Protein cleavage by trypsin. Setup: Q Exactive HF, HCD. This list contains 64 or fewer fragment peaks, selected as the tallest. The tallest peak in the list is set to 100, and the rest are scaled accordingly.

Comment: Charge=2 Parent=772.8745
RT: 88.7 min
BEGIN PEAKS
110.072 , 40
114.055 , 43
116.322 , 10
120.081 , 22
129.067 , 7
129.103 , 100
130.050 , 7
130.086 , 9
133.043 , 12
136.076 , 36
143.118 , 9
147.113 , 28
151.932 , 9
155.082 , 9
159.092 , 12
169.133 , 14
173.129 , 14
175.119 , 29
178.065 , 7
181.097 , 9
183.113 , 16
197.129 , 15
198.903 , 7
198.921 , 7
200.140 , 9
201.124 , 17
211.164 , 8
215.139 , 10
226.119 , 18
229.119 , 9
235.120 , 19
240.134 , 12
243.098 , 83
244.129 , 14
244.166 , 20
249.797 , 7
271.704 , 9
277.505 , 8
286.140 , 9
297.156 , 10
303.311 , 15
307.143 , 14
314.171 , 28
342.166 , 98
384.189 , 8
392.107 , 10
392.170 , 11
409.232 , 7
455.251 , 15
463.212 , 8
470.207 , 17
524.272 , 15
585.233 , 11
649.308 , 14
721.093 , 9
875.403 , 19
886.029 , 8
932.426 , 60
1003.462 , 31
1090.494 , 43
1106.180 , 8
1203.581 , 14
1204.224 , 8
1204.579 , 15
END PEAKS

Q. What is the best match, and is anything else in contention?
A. [Acetyl]-AEVLSAGPESVAGC[Carbamidomethyl]R
Estimated confidence: 99%
Other candidates: n/a

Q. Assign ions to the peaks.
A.
b3	342.166
b2	243.098
y9	932.426
y11	1090.494
b1	114.055
y10	1003.462
y1	175.119
a3	314.171
y8	875.403
int AGP	226.119
int LS	201.124
int LS-H2O	183.113
b4	455.251
b5-H2O	524.272
y12 iso1	1204.579
y12	1203.581
int LS-CO	173.129
y6	649.308
immonium C(cam)	133.043
y3	392.170
int EV	229.119
int GP	155.082
y4	463.212
int AG	129.067